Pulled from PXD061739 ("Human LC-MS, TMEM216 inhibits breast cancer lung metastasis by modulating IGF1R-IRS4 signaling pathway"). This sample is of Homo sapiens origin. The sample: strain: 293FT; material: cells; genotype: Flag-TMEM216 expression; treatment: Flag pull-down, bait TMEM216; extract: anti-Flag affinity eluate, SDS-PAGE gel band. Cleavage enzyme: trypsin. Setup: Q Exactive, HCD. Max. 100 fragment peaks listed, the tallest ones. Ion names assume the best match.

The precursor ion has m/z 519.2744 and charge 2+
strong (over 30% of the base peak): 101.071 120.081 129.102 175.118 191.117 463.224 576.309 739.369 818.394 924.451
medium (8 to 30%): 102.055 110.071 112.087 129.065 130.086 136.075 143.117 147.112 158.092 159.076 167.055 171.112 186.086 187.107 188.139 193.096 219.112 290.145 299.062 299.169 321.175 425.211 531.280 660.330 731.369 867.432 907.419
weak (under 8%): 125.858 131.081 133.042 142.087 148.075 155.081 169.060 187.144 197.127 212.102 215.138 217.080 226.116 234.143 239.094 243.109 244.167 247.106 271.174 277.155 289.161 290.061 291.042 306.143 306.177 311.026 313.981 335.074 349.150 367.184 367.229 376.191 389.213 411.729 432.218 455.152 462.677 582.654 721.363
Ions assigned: 175.118 y1+ +R | 289.161 y2+ +N | 376.191 y3+ +S | 463.224 y4+ +S | 576.309 y5+ +L | 739.369 y6+ +Y | 867.432 y7+ +Q | 924.451 y8+ +G | 171.112 b2+ +IG | 299.169 b3+ +Q | 158.092 y1-NH3+ | 721.363 y6-H2O+ | 425.211 y7-H2O++ | 907.419 y8-NH3+ | 731.369 b7-H2O+ | 143.117 a2+ | 271.174 a3+ | 349.150 int GQY | 101.071 imm. Q | 112.087 imm. R-NH3 | 136.075 imm. Y
Call: IGQYLSSNR (prob. 99%)
Precursor error: +3.9 ppm
Cleavages seen: 8 of 8
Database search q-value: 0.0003
Neutral mass: 1036.534 Da